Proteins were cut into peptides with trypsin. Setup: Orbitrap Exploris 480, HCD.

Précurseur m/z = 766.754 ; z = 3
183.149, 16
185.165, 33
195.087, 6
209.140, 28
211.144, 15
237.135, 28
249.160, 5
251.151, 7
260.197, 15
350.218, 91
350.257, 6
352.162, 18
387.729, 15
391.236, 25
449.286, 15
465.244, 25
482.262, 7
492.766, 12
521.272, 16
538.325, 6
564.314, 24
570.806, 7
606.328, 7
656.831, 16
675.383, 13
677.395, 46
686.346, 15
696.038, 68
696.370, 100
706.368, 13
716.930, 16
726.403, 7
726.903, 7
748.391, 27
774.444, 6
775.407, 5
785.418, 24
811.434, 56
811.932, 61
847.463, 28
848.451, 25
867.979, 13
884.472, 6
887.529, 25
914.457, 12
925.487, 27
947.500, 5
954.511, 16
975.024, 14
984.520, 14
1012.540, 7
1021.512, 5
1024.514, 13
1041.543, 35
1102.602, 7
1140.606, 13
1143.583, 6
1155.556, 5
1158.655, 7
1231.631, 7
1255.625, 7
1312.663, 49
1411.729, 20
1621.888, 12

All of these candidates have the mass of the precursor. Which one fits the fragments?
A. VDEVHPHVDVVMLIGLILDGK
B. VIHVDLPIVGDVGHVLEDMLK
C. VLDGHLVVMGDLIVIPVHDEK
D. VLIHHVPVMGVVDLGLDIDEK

(B)
Matched b and y ions by option: 0 for A, 29 for B, 0 for C and 1 for D.

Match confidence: 0.99
Matched peaks:
  183.149 internal LP-CO
  185.165 a2
  195.087 internal GH
  209.140 internal HV-CO
  211.144 internal LP
  237.135 internal HV
  251.151 internal IH
  260.197 y2
  350.218 b3
  352.162 internal HVD
  387.729 b7++
  391.236 y3
  449.286 b4
  465.244 internal IHVD
  482.262 internal PIVGD
  492.766 y8++
  521.272 y9++
  564.314 b5
  570.806 y10++
  656.831 y12++
  677.395 b6
  696.038 y19+++
  696.370 y19+++ iso1
  706.368 y13++
  726.403 b14++
  726.903 b14++ iso1
  748.391 y6
  774.444 b7
  811.434 y15++
  811.932 y15++ iso1
  847.463 y7
  867.979 y16++
  887.529 b8
  925.487 y17++
  954.511 b18++
  975.024 y18++
  984.520 y8
  1024.514 y9-NH3
  1041.543 y9
  1140.606 y10
  1158.655 b11
  1255.625 y11
  1312.663 y12
  1411.729 y13